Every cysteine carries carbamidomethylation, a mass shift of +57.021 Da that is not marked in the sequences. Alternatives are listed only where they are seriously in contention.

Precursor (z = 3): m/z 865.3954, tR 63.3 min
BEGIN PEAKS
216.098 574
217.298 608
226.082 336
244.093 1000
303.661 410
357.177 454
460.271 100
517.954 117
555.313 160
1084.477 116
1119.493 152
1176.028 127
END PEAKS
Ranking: {"NEIASESYDEAKDEYTSTTALQ(+0.98)K": "about even, 50%", "none of these": "about even, 50%"}
Neutral mass: 2593.164 Da
Ions assigned: 244.093: b2+, 216.098: a2+, 357.177: b3+, 226.082: b2-H2O+, 1119.493: y20++, 1176.028: y21++, 460.271: y4+

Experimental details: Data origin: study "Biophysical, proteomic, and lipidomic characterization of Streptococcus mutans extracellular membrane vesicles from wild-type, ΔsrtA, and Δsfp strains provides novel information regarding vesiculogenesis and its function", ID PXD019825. Taxon: Streptococcus mutans serotype C. Sample details: material: cytoplasmic membrane; medium: Terleckyj defined medium; genotype: wild type. Proteins were proteolysed with trypsin. Which instrument? Q Exactive HF.